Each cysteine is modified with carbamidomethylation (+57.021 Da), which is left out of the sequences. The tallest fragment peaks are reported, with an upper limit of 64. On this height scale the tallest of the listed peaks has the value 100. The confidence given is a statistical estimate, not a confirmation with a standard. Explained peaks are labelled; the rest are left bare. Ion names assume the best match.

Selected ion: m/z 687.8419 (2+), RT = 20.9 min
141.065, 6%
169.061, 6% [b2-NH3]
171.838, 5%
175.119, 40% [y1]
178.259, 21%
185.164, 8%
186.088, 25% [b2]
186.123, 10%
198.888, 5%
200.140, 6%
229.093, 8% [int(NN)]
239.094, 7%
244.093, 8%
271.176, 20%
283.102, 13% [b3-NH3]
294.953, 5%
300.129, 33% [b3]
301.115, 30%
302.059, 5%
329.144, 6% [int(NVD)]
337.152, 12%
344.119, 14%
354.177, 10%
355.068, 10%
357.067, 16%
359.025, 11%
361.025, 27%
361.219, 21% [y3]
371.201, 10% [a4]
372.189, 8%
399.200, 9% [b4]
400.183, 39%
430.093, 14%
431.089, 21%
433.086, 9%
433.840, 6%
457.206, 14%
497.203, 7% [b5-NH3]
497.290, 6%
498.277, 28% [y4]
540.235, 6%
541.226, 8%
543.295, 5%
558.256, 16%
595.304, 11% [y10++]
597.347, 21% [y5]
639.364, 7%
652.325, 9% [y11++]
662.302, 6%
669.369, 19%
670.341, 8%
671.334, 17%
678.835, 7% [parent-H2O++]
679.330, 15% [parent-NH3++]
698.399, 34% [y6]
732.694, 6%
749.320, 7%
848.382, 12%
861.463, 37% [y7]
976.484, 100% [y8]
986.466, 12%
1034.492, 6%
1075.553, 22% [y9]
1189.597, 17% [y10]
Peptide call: ANNVDYTVHSVR
Chance of being right: 0.99
Mods: none
Molecular formula: C58H91N19O20
Monoisotopic mass: 1373.6688 Da
Bond coverage: 10 of 11
Organism: Mus musculus
Order not fixed by the main ion series: S10-V11

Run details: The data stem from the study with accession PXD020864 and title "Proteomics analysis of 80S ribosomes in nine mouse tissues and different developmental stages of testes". Biological source: Mus musculus. Sample conditions: material: testis; time: adult; extract: 80S ribosome (monosome) proteins. Digest: trypsin. MS instrument: Orbitrap Fusion Lumos | fragmentation: HCD.